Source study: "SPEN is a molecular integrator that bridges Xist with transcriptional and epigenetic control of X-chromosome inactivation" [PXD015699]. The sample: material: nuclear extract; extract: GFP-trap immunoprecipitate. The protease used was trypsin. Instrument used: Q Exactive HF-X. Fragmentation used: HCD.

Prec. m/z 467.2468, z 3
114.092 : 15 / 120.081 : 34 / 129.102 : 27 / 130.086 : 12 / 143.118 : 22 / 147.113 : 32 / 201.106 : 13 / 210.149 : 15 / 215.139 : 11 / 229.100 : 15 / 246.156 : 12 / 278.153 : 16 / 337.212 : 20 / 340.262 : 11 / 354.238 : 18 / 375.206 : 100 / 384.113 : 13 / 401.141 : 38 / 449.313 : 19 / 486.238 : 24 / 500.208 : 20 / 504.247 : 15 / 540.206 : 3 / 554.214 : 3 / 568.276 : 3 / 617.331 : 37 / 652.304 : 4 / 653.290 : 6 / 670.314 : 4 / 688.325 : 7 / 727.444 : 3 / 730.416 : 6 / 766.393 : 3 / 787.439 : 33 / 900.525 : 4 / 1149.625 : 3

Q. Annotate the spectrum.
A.
mz,ion
147.113,y_1 +K
278.153,y_2 +M
375.206,y_3 +P
504.247,y_4 +E
617.331,y_5 +L
730.416,y_6 +L
787.439,y_7 +G
900.525,y_8 +I
401.141,b_4
500.208,b_5 +V
670.314,b_7 +IG
129.102,y_1-H2O
130.086,y_1-NH3
486.238,y_4-H2O
384.113,b_4-NH3
652.304,b_7-H2O
653.290,b_7-NH3
201.106,int PM-CO
229.100,int PM

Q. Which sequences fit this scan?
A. DNNGVIGLLEPMK 0.99

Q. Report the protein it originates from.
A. Regulator of chromosome condensation (Rcc1, Q8VE37), residues 148 to 160.

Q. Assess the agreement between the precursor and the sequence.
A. We calculate m/z 467.2465, so the error is +0.6 ppm.

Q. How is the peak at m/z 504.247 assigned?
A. Peak at m/z 504.247, assigned y_4: the last 4 residues (EPMK), charge 1+.

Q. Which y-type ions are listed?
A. y1, y2, y3, y4, y5, y6, y7 and y8.